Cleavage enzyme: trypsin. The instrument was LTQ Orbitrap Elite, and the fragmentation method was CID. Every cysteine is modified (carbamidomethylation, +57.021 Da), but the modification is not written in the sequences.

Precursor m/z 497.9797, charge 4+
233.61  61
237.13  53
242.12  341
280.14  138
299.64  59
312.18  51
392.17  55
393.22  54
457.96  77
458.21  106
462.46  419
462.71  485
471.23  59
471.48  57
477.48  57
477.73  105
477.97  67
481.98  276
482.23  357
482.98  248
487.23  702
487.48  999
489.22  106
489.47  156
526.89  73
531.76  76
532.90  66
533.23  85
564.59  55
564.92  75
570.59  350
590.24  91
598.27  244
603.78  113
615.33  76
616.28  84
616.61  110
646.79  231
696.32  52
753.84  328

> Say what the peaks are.
312.18 y2 +HR, 242.12 y4²⁺ +GN, 598.27 y5 +D, 299.64 y5²⁺, 531.76 y9²⁺, 603.78 y11²⁺ +GS, 532.90 y14³⁺ +ENM(ox), 570.59 y15³⁺ +L, 616.28 y16³⁺ +H, 462.46 y16⁴⁺, 280.14 b2 +(carb)-VH, 393.22 b3 +L, 392.17 b6²⁺ +ENM(ox), 590.24 b10²⁺, 646.79 b11²⁺ +I, 696.32 b12²⁺ +V, 753.84 b13²⁺ +D, 233.61 y4-NH3²⁺, 481.98 parent-CH4SO⁴⁺, 462.71 y16⁴⁺ isotope, 482.23 parent-CH4SO⁴⁺ isotope, 533.23 y14³⁺ isotope, 616.61 y16³⁺ isotope

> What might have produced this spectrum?
  (carb)-VHLENM(ox)GSHDIVDGNHR (85%)